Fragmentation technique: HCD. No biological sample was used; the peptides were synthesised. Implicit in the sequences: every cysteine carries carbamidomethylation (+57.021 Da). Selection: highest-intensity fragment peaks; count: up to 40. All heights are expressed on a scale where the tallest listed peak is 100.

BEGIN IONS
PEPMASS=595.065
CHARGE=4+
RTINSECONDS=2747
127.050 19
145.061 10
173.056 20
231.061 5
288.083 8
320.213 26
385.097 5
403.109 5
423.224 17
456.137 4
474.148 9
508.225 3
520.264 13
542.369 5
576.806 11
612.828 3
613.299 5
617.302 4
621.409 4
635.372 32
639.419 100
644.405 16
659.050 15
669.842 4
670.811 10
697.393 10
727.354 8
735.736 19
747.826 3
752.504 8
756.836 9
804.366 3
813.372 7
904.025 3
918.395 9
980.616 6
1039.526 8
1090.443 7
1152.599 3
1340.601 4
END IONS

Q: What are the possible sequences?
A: GDDDAPPHDVAPPLDLLPPIKGK [0.99]

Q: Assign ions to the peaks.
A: 639.419 [y6]; 635.372 [y18^3+]; 320.213 [y6^2+]; 173.056 [b2]; 735.736 [y21^3+]; 423.224 [int. PPLD]; 644.405 [y12^2+]; 659.050 [y19^3+]; 145.061 [a2]; 697.393 [y20^3+]; 756.836 [b15^2+]; 474.148 [b5]; 288.083 [b3]; 752.504 [y7]; 1090.443 [b11]; 813.372 [b16^2+]; 980.616 [y9]; 542.369 [y5]; 403.109 [b4]; 385.097 [b4-18]; 231.061 [int. DD]; 617.302 [int. PPHDVA]; 456.137 [b5-18]; 747.826 [b15-18^2+]; 804.366 [b16-18^2+]; 904.025 [y17^2+]

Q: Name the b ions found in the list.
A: b2, b3, b4, b5, b11, b15 and b16.

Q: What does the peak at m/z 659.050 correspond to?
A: What appears at m/z 659.050 is y19^3+, namely the last 19 residues (APPHDVAPPLDLLPPIKGK), charge 3+.